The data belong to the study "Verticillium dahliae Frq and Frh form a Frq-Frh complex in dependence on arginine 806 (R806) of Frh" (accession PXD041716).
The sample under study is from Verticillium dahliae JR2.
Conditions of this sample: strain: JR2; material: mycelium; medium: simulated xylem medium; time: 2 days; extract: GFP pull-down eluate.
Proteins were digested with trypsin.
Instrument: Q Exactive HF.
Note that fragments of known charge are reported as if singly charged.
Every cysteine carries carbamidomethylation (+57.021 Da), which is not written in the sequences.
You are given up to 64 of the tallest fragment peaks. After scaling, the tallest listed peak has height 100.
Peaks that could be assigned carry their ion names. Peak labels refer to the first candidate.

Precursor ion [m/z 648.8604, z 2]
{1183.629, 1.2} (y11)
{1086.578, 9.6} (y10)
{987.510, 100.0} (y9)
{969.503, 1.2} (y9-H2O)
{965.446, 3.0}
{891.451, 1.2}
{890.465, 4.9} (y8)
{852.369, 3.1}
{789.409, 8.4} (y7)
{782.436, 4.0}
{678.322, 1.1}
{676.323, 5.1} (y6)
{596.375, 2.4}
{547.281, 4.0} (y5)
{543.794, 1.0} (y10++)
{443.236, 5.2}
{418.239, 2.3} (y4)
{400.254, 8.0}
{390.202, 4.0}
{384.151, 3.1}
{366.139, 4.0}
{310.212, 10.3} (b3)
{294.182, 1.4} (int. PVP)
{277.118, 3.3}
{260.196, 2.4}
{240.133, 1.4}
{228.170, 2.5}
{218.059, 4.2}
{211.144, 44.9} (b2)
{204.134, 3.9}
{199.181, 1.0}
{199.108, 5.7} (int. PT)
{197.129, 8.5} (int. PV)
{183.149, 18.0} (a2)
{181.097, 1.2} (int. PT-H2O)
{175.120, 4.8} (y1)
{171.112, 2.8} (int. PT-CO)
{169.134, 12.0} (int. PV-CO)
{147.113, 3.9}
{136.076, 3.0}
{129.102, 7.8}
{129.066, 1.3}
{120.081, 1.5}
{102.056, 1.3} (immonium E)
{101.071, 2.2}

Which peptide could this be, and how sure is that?
LPVPTLEETAAR
P(correct): 99%
Not ruled out: none

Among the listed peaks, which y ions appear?
y1, y4, y5, y6, y7, y8, y9, y10 and y11.